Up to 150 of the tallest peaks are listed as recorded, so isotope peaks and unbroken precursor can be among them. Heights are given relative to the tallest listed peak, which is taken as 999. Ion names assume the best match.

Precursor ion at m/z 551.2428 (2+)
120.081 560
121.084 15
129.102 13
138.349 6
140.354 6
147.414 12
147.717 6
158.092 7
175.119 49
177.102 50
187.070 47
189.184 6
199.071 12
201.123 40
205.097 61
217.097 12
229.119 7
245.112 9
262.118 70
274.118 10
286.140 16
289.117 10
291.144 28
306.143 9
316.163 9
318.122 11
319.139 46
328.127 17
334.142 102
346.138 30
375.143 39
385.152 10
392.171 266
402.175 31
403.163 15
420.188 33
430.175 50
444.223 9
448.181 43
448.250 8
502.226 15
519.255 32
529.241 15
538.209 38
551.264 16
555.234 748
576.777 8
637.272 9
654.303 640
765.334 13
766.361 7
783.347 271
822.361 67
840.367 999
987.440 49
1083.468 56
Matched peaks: 120.081 (F immonium) | 121.084 (F immonium isotope) | 158.092 (y1-NH3+) | 175.119 (y1+) | 177.102 (internal GF-CO) | 187.070 (internal GE) | 201.123 (internal EV-CO) | 205.097 (internal GF) | 229.119 (internal EV) | 262.118 (b3+) | 286.140 (internal GEV) | 291.144 (a4+) | 318.122 (y2-NH3+) | 319.139 (b4+) | 334.142 (internal FGE) | 375.143 (y3-NH3+) | 392.171 (y3+) | 420.188 (a5+) | 430.175 (b5-H2O+) | 448.181 (b5+) | 529.241 (b6-H2O+) | 538.209 (y4-NH3+) | 555.234 (y4+) | 637.272 (y5-NH3+) | 654.303 (y5+) | 765.334 (y6-H2O+) | 783.347 (y6+) | 822.361 (y7-H2O+) | 840.367 (y7+) | 987.440 (y8+)
Possible identities:
1. GGFGEVYGC[Carbamidomethyl]R (0.99)
Modifications: carbamidomethylation on C9 | Chemical formula: C47H68N14O15S | Precursor mass error: +0.1 ppm | Explained intensity: 92% | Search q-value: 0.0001 | Observed mass: 1100.471 Da | Order not fixed by the main ion series: G8-C9

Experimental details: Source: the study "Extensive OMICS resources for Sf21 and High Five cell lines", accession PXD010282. Species in the dataset: Spodoptera frugiperda and Trichoplusia ni. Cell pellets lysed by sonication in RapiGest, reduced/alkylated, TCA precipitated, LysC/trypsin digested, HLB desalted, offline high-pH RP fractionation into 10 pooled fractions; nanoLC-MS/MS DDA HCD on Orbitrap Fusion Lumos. For digestion, trypsin was used. Fragments with a clear isotope pattern were recalculated as singly charged ions.